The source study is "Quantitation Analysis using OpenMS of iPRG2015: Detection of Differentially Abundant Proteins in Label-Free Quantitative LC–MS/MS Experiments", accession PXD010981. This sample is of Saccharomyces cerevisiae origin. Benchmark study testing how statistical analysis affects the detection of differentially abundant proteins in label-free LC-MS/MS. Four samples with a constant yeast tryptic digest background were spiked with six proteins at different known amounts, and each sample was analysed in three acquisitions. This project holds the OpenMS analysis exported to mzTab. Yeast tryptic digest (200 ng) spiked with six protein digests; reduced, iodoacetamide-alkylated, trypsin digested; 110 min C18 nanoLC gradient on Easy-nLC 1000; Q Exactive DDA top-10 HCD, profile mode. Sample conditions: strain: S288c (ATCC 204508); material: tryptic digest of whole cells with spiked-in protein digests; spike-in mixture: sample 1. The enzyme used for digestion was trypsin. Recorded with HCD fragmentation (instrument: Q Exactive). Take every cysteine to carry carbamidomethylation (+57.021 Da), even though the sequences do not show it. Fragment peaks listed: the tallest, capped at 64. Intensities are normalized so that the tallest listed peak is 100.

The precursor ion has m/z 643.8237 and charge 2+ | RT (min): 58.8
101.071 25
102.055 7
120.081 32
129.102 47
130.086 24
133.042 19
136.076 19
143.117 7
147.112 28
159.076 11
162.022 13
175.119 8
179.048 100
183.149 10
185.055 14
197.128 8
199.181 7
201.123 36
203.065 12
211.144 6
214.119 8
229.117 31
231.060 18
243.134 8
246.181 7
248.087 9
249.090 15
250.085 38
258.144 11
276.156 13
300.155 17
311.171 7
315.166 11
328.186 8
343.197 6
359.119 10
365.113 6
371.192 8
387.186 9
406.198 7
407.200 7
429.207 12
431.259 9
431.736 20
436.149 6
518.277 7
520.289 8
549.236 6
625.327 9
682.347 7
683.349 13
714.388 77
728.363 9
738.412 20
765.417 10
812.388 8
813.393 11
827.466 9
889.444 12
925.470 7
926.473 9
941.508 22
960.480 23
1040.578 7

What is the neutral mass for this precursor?
Applying (m/z − 1.00728) × 2 yields 1285.633 Da.

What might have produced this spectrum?
DAKNPVILADAC [secure]

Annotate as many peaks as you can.
133.04,Imm-C(cam)
159.08,a2
179.05,y1
250.09,y2
300.16,internal LAD
311.17,internal NPV
315.17,b3
365.11,y3
371.19,internal LADA
429.21,b4
436.15,y4
549.24,y5
625.33,b6
738.41,b7

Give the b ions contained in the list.
b3, b4, b6 and b7.

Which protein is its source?
Pyruvate decarboxylase isozyme 2 (PDC5, P16467), residues 210 to 221; the same sequence is also encoded elsewhere (other genes: 1).

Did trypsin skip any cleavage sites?
1, on the C-terminal side of K3.

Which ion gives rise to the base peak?
The peak at m/z 179.048 is the ion y1, which here means the last residue (C), charge 1+.